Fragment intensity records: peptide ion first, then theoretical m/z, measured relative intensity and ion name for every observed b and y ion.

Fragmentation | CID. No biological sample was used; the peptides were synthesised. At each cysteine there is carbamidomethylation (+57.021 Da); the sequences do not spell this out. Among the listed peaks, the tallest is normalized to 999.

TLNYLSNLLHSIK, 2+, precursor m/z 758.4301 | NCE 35
215.139	10 <b2>
260.197	20 <y2>
329.182	100 <b3>
347.229	210 <y3>
412.753	10 <y7^2>
456.269	10 <y8^2>
484.288	300 <y4>
492.245	160 <b4>
512.811	40 <y9^2>
585.319	20 <b10^2>
594.343	80 <y10^2>
597.372	200 <y5>
605.329	80 <b5>
628.835	40 <b11^2>
651.364	719 <y11^2>
685.377	30 <b12^2>
692.361	50 <b6>
707.906	80 <y12^2>
710.456	110 <y6>
806.404	30 <b7>
824.499	230 <y7>
911.531	999 <y8>
919.488	90 <b8>
1024.615	679 <y9>
1032.572	70 <b9>
1169.631	330 <b10>
1187.678	270 <y10>
1256.663	100 <b11>
1301.721	220 <y11>
1369.747	150 <b12>

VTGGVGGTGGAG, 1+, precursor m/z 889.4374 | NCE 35
414.235	37 <b5>
419.188	55 <y6>
471.256	37 <b6>
476.210	518 <y7>
528.278	74 <b7>
575.278	130 <y8>
629.325	130 <b8>
632.300	185 <y9>
686.347	92 <b9>
689.321	906 <y10>
743.368	185 <b10>
790.369	92 <y11>
814.405	999 <b11>

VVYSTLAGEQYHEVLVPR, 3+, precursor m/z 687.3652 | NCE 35
199.144	10 <b2>
272.172	10 <y2>
362.207	20 <b3>
371.240	10 <y3>
425.251	10 <y7^2>
449.239	10 <b4>
484.324	20 <y4>
506.782	30 <y8^2>
550.287	10 <b5>
570.812	40 <y9^2>
635.333	90 <y10^2>
663.371	400 <b6>
699.362	450 <y12^2>
734.408	90 <b7>
755.904	230 <y13^2>
788.886	20 <b14^2>
806.428	140 <y14^2>
845.428	20 <b15^2>
849.944	190 <y15^2>
931.476	999 <y16^2>
981.010	20 <y17^2>

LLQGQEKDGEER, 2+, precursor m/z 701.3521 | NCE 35
227.175	20 <b2>
304.162	90 <y2>
355.234	30 <b3>
490.226	310 <y4>
495.728	10 <y8^2>
524.239	90 <y9^2>
540.314	20 <b5>
588.268	200 <y10^2>
605.253	190 <y5>
614.296	40 <b11^2>
644.810	200 <y11^2>
669.357	999 <b6>
733.348	160 <y6>
797.452	20 <b7>
862.390	120 <y7>
912.479	170 <b8>
990.449	40 <y8>
1047.470	280 <y9>
1098.543	70 <b10>
1175.529	50 <y10>
1227.585	70 <b11>

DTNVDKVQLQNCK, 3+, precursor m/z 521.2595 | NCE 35
217.082	100 <b2>
275.126	10 <y4^2>
331.125	90 <b3>
386.695	40 <b7^2>
395.697	50 <y6^2>
421.186	50 <y3>
430.193	140 <b4>
445.232	10 <y7^2>
450.725	70 <b8^2>
507.267	70 <b9^2>
509.279	120 <y8^2>
545.220	20 <b5>
549.245	100 <y4>
566.793	869 <y9^2>
571.296	30 <b10^2>
616.327	360 <y10^2>
662.329	130 <y5>
673.315	999 <b6>
772.384	30 <b7>
790.388	20 <y6>
900.442	20 <b8>

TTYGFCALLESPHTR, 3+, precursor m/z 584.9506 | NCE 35
203.103	40 <b2>
420.222	10 <y7^2>
510.278	20 <y4>
512.283	10 <y9^2>
570.256	10 <b5>
592.298	10 <y10^2>
597.310	30 <y5>
665.832	50 <y11^2>
694.343	230 <y12^2>
726.353	30 <y6>
775.875	999 <y13^2>
826.398	20 <y14^2>
839.437	20 <y7>

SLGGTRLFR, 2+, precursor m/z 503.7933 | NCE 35
175.119	599 <y1>
201.123	266 <b2>
258.145	111 <b3>
286.661	222 <b6^2>
296.190	44 <y4^2>
322.187	222 <y2>
343.203	44 <b7^2>
346.714	67 <y5^2>
375.224	200 <y6^2>
403.735	621 <y7^2>
416.214	89 <b5>
435.271	444 <y3>
460.277	355 <y8^2>
572.315	289 <b6>
591.373	89 <y4>
685.399	178 <b7>
692.420	44 <y5>
749.442	44 <y6>
806.463	244 <y7>
832.468	999 <b8>

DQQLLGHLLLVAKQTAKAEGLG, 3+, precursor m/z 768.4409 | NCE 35
244.093	70 <b2>
372.151	170 <b3>
375.187	20 <y4>
396.704	20 <b7^2>
446.225	30 <y5>
453.246	40 <b8^2>
485.235	190 <b4>
501.783	80 <y10^2>
509.788	70 <b9^2>
537.301	90 <y11^2>
566.330	130 <b10^2>
574.320	90 <y6>
586.835	60 <y12^2>
598.320	120 <b5>
615.864	90 <b11^2>
643.377	100 <y13^2>
645.357	140 <y7>
651.382	80 <b12^2>
655.341	120 <b6>
699.919	110 <y14^2>
715.430	110 <b13^2>
746.404	300 <y8>
756.461	170 <y15^2>
779.459	60 <b14^2>
792.400	40 <b7>
824.991	250 <y16^2>
829.983	70 <b15^2>
853.502	999 <y17^2>
865.502	160 <b16^2>
874.463	240 <y9>
905.484	100 <b8>
910.044	969 <y18^2>
929.549	200 <b17^2>
965.068	110 <b18^2>
966.586	769 <y19^2>
1002.558	160 <y10>
1018.568	180 <b9>
1029.589	180 <b19^2>
1030.615	589 <y20^2>
1058.100	80 <b20^2>
1073.595	110 <y11>
1114.642	30 <b21^2>
1131.652	180 <b10>
1172.663	50 <y12>
1230.720	200 <b11>
1285.747	30 <y13>
1301.758	180 <b12>
1398.832	10 <y14>
1429.853	40 <b13>

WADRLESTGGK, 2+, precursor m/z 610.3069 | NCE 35
204.134	75 <y2>
258.124	471 <b2>
261.156	245 <y3>
362.203	151 <y4>
373.151	38 <b3>
424.235	528 <y8^2>
449.235	679 <y5>
480.233	151 <b8^2>
481.749	151 <y9^2>
508.743	207 <b9^2>
517.267	207 <y10^2>
529.252	170 <b4>
537.254	189 <b10^2>
578.278	754 <y6>
642.336	132 <b5>
691.362	132 <y7>
771.378	923 <b6>
847.463	189 <y8>
858.410	170 <b7>
959.458	226 <b8>
962.490	151 <y9>
1016.480	320 <b9>
1033.527	94 <y10>
1073.501	999 <b10>

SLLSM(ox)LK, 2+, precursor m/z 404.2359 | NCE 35
201.123	330 <b2>
304.178	30 <y5^2>
314.207	80 <b3>
360.720	10 <y6^2>
494.264	220 <y4>
548.275	10 <b5>
607.348	999 <y5>

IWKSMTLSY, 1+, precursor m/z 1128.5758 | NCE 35
428.266	30 <b3>
515.298	70 <b4>
646.338	140 <b5>
701.317	30 <y6>
747.386	230 <b6>
829.412	250 <y7>
860.470	999 <b7>
947.502	729 <b8>
1015.492	40 <y8>

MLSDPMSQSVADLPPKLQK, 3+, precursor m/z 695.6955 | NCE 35
245.132	60 <b2>
332.164	20 <b3>
355.732	10 <y6^2>
412.274	20 <y7^2>
447.191	40 <b4>
505.306	10 <y9^2>
598.356	10 <y11^2>
662.385	20 <y12^2>
675.284	20 <b6>
705.901	20 <y13^2>
710.456	40 <y6>
771.421	20 <y14^2>
819.948	380 <y15^2>
823.540	100 <y7>
877.461	90 <y16^2>
905.958	20 <b17^2>
920.977	999 <y17^2>
969.987	10 <b18^2>
977.407	90 <b9>
1108.672	10 <y10>

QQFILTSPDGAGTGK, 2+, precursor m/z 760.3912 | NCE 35
257.124	50 <b2>
305.182	10 <y3>
362.203	50 <y4>
404.193	60 <b3>
433.241	10 <y5>
490.262	140 <y6>
502.256	70 <y11^2>
517.277	80 <b4>
558.798	20 <y12^2>
605.289	30 <y7>
630.361	110 <b5>
632.333	30 <y13^2>
696.362	170 <y14^2>
702.342	679 <y8>
731.409	110 <b6>
789.374	819 <y9>
818.441	70 <b7>
890.421	999 <y10>
1003.505	869 <y11>
1030.520	30 <b9>
1116.589	210 <y12>
1158.579	20 <b11>
1263.658	210 <y13>
1316.648	20 <b13>
1373.670	20 <b14>